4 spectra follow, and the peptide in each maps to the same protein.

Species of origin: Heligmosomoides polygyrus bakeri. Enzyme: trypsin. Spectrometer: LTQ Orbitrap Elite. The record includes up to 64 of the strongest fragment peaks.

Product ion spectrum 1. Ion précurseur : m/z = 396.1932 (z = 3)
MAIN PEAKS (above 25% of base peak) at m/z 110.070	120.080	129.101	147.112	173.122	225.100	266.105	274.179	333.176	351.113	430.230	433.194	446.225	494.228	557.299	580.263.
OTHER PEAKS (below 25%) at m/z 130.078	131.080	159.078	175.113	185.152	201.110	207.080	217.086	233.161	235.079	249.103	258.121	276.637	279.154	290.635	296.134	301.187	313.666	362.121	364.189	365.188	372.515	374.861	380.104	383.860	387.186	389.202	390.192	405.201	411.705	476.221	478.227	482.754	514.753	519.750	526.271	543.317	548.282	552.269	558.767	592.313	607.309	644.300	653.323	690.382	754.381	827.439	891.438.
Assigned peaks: y1 +K = 147.11, y3 +AM[Oxidation] = 365.19, y4 +E = 494.23, y5 +I = 607.31, y6 +F = 754.38, y7 +H = 891.44, y7(2+) = 446.23, y8(2+) +H = 514.75, y9(3+) +S = 372.52, b2 +AS = 159.08, b3 +H = 296.13, b4 +H = 433.19, b5 +F = 580.26, b5(2+) = 290.64, b7(2+) +IE = 411.71, y1-H2O = 129.10, y3-CH4SO = 301.19, y4-CH4SO = 430.23, y4-H2O = 476.22, y5-CH4SO = 543.32, y6-CH4SO = 690.38, y7-CH4SO = 827.44, y8-CH4SO(2+) = 482.75, a2 = 131.08, a4 = 405.20, a5 = 552.27, precursor-CH4SO(3+) = 374.86, precursor-H2O(3+) = 390.19, immonium H = 110.07, immonium F = 120.08
Suggested sequence: ASHHFIEAM[Oxidation]K (very strong)

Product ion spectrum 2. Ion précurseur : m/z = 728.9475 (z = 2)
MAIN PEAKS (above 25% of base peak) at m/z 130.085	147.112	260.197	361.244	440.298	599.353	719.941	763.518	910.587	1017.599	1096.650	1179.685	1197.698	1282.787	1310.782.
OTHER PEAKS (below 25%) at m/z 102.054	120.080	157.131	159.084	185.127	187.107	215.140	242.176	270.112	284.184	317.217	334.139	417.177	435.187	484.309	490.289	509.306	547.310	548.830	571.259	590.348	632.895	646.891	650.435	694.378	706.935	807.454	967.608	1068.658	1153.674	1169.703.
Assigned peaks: y1 +K = 147.11, y2 +I = 260.20, y3 +T = 361.24, y4 +E = 490.29, y5 +G = 547.31, y6 +F = 694.38, y7 +I = 807.45, y9 +PI = 1017.60, y9(2+) = 509.31, b2 +AI = 185.13, b4 +VR = 440.30, b6 +PI = 650.44, b7 +I = 763.52, b8 +F = 910.59, b9 +G = 967.61, b9(2+) = 484.31, b10 +E = 1096.65, b10(2+) = 548.83, b11 +T = 1197.70, b11(2+) = 599.35, b12 +I = 1310.78, y1-NH3 = 130.09, b11-H2O = 1179.69, b11-H2O(2+) = 590.35, b12-H2O(2+) = 646.89, a2 = 157.13, a10 = 1068.66, a11 = 1169.70, a12 = 1282.79, precursor-H2O(2+) = 719.94, int TI = 215.14, int FGE = 334.14, int FGET = 435.19, immonium E = 102.05, immonium F = 120.08
Suggested sequence: AIVRPIIFGETIK (very strong)

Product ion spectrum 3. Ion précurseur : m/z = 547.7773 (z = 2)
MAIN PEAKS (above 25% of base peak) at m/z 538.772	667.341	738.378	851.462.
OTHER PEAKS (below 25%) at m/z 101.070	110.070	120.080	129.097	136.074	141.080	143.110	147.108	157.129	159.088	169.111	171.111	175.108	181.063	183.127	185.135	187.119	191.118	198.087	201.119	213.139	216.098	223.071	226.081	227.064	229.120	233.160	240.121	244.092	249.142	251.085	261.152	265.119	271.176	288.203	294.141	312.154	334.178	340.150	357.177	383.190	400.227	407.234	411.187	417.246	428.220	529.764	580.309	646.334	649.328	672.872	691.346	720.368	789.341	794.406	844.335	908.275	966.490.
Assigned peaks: y2 +LR = 288.20, y3 +E = 417.25, y4 +Y = 580.31, y5 +S = 667.34, y5(2+) = 334.18, y6 +A = 738.38, y7 +L = 851.46, y8 +D = 966.49, b2 +QD = 244.09, b3 +L = 357.18, y2-NH3 = 271.18, y5-H2O = 649.33, y6-H2O = 720.37, b2-H2O = 226.08, b2-NH3 = 227.06, b3-NH3 = 340.15, b4-NH3 = 411.19, b7-H2O = 789.34, a1 = 101.07, a2 = 216.10, precursor-H2O(2+) = 538.77, int DL = 229.12, immonium Y = 136.07
Suggested sequence: QDLASYELR (very strong)

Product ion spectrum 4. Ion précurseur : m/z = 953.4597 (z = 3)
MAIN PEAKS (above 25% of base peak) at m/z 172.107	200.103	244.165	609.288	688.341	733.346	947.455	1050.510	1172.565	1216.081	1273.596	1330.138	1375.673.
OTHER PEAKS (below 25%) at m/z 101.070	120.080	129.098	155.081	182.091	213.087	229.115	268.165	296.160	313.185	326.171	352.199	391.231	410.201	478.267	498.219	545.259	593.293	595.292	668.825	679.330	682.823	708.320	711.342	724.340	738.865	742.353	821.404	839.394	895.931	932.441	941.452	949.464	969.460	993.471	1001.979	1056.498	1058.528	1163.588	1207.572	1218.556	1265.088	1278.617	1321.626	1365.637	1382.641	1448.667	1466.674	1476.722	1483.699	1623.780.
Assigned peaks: y2 +PK = 244.17, y3 +F = 391.23, y4 +S = 478.27, y5 +D = 593.29, y6 +D = 708.32, y7 +I = 821.40, y8 +Q = 949.46, y9 +T = 1050.51, y10 +I = 1163.59, y11 +D = 1278.62, y12 +P = 1375.67, y12(2+) = 688.34, y13 +T = 1476.72, y13(2+) = 738.87, y14 +F = 1623.78, y17(2+) +HNQ = 1001.98, y18(2+) +L = 1058.53, y20(2+) +PM = 1172.57, y21(2+) +S = 1216.08, y22(2+) +D = 1273.60, y23(2+) +I = 1330.14, b2 +QA = 200.10, b3 +I = 313.19, b12 = 1382.64, b13 +T = 1483.70, b13(2+) = 742.35, y8-NH3 = 932.44, y12-H2O(2+) = 679.33, y21-NH3(2+) = 1207.57, y22-NH3(2+) = 1265.09, y23-NH3(2+) = 1321.63, b2-H2O = 182.09, b3-NH3 = 296.16, b4-H2O = 410.20, b5-NH3 = 498.22, b8-NH3 = 839.39, b10-H2O(2+) = 545.26, b11-NH3 = 1218.56, b11-H2O(2+) = 609.29, b12-H2O(2+) = 682.82, b13-NH3 = 1466.67, b13-H2O(2+) = 733.35, b16-H2O(2+) = 895.93, a1 = 101.07, a2 = 172.11, precursor-H2O(3+) = 947.46, int PD = 213.09, int PDI = 326.17, immonium F = 120.08
Suggested sequence: QAIDSPMLHNQFTPDITQIDDSFPK (very strong)

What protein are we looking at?
Gamma-glutamyltranspeptidase (HPBE_LOCUS16606, A0A3P8BLR6).

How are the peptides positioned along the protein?
QDLASYELR (4-12), ASHHFIEAMK (65-74), AIVRPIIFGETIK (207-219), QAIDSPMLHNQFTPDITQIDDSFPK (220-244).

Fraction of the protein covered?
Of the 295 residues in the protein, the peptides cover 57, or 19%.